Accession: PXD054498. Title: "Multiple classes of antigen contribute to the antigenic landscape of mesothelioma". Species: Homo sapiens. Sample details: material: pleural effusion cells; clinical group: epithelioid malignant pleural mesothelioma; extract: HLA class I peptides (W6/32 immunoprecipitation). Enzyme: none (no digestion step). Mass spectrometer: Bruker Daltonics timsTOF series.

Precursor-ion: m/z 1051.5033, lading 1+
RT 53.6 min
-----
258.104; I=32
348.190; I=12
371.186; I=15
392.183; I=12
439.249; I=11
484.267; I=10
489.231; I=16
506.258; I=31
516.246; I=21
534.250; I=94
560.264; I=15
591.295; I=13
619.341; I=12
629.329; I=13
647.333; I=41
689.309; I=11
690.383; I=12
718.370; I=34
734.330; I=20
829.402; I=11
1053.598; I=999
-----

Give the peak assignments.
| m/z | ion |
|---|---|
| 258.104 | b3 |
| 371.186 | b4 |
| 506.258 | a5 |
| 534.250 | b5 |
| 619.341 | a6 |
| 629.329 | b6-H2O |
| 647.333 | b6 |
| 690.383 | a7 |
| 718.370 | b7 |
| 829.402 | b8-H2O |

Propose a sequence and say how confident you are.
- DAALYLAEW (prob. 99%)

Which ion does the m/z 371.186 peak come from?
The ion at m/z 371.186 is b4, corresponding to the first 4 residues (DAAL), charge 1+.